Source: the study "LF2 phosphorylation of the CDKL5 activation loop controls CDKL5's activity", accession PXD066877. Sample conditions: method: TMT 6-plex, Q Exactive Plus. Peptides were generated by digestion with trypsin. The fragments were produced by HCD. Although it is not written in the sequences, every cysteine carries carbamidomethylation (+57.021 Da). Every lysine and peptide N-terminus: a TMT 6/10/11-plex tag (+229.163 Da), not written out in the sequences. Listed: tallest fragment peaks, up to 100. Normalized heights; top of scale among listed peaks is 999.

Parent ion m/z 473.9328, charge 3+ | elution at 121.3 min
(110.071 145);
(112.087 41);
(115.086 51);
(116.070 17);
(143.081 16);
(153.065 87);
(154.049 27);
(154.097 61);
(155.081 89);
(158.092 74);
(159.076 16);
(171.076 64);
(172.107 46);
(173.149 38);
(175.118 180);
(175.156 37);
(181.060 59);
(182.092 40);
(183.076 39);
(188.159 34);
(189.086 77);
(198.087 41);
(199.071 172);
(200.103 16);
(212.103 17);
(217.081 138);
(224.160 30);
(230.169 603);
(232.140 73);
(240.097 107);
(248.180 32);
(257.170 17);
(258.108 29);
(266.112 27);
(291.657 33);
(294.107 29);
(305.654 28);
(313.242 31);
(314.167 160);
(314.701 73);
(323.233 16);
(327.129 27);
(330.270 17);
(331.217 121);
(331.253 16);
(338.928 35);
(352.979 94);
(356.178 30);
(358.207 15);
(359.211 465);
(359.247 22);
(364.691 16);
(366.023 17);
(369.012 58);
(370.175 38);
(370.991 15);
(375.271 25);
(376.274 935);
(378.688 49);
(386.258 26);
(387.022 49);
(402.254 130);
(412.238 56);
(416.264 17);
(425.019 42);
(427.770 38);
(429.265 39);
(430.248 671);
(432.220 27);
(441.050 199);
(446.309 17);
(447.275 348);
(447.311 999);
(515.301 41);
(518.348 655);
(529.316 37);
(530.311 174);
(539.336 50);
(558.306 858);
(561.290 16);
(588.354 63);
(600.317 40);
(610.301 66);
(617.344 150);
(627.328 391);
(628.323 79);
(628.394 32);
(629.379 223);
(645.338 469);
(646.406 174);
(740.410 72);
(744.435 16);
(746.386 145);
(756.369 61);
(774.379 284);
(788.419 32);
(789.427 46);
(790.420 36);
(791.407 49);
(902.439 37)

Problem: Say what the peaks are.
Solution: y1+ +K = 376.274, y2+ +A = 447.311, y2++ = 224.160, y3+ +A = 518.348, y4+ +Q = 646.406, b1+ +E = 359.211, b2+ +A = 430.248, b3+ +Q = 558.306, b4+ +S = 645.338, b5+ +E = 774.379, b6+ +Q = 902.439, y1-NH3+ = 359.247, y4-H2O+ = 628.394, y4-NH3+ = 629.379, b2-H2O+ = 412.238, b4-H2O+ = 627.328, b5-H2O+ = 756.369, a1+ = 331.217, a2+ = 402.254, a3+ = 530.311, a4+ = 617.344, a5+ = 746.386, AA-CO internal = 115.086, AA internal = 143.081, AQ-CO internal = 172.107, SE-CO internal = 189.086, SE-H2O internal = 199.071, AQ internal = 200.103, SE internal = 217.081, EQ-H2O internal = 240.097, EQ internal = 258.108, intact tag = 230.169

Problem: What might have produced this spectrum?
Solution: EAQSEQAAK 0.99

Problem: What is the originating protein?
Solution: Flagellar radial spoke protein 2 (RSP2, Q6UBQ3), residues 75 to 83.

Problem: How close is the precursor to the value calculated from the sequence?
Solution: Error -0.4 ppm vs. calculated m/z 473.9330.

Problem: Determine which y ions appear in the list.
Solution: y1, y2, y3 and y4.

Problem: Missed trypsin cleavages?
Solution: None present.